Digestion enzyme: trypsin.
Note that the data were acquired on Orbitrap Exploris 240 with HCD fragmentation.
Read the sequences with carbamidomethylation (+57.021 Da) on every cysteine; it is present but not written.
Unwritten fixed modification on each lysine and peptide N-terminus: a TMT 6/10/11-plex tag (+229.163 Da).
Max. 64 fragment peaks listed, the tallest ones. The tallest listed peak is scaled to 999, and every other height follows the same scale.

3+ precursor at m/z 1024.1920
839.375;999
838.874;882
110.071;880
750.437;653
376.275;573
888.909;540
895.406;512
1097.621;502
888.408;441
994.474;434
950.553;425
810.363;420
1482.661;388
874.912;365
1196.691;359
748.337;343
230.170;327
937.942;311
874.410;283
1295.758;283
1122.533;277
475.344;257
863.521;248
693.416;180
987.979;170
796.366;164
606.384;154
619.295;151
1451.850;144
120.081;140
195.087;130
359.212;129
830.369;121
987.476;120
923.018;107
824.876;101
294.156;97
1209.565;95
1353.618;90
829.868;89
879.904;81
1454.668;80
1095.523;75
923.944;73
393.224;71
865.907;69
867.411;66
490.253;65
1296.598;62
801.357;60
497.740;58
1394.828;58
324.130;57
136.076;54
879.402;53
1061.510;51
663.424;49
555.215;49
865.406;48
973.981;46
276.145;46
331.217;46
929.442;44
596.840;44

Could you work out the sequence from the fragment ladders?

Precursor m/z = 1024.1920, charge = 3+, neutral mass = 3069.554 Da.

y-ion series, C-terminus onward, starting at 19.018 (water plus a proton):
y1 376.275: +357.257 = K(+229.16)
y2 475.344: +99.069 = V
y3 606.384: +131.040 = M
y4 693.416: +87.032 = S
y5 750.437: +57.021 = G
y6 863.521: +113.084 = L/I
y7 950.553: +87.032 = S
y8 1097.621: +147.068 = F
y9 1196.691: +99.070 = V
y10 1295.758: +99.067 = V
y11 1394.828: +99.070 = V
y12 1451.850: +57.022 = G
How far from the last y ion to MH+? 1618.71 = residues left unassigned

b ions, from the N-terminus, starting at a proton (1.007):
b1 359.212: +358.205 = E with the terminal +229.16
b2 490.253: +131.041 = M
b3 619.295: +129.042 = E
b4 748.337: +129.042 = E
b5 895.406: +147.069 = F
b6 994.474: +99.068 = V
b7 1122.533: +128.059 = Q
b8 1209.565: +87.032 = S
b9 1296.598: +87.033 = S
b10 1353.618: +57.020 = G
b11 1482.661: +129.043 = E

From b 1482.661, y 1451.850 and the neutral mass: 137.06 = H

The matching peptide is EMEEFVQSSGEHGVVVFSLGSMVK; 3069.556 Da is its calculated mass. The masses do not tell L from I, so that choice is not read from the ladders.

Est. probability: 0.99
What each peak is:
immonium H 110.071
immonium F 120.081
int(HG) 195.087
cleaved tag 230.170
int(HGV) 294.156
int(GEH) 324.130
a1 331.217
b1 359.212
y1 376.275
int(HGVV) 393.224
y2 475.344
b2 490.253
y3 606.384
b3 619.295
y4 693.416
b4 748.337
y5 750.437
b12-H2O²⁺ 801.357
b12²⁺ 810.363
b13-H2O²⁺ 829.868
b13-NH3²⁺ 830.369
b13²⁺ 838.874
b13²⁺ M+1 839.375
y6 863.521
a5 867.411
b14-H2O²⁺ 879.402
b14-H2O²⁺ M+1 879.904
b14²⁺ 888.408
b14²⁺ M+1 888.909
b5 895.406
b15²⁺ 937.942
y7 950.553
b16²⁺ 987.476
b16²⁺ M+1 987.979
b6 994.474
b18-H2O²⁺ 1095.523
y8 1097.621
b7 1122.533
y9 1196.691
b8 1209.565
y10 1295.758
b9 1296.598
b10 1353.618
y11 1394.828
y12 1451.850
a11 1454.668
b11 1482.661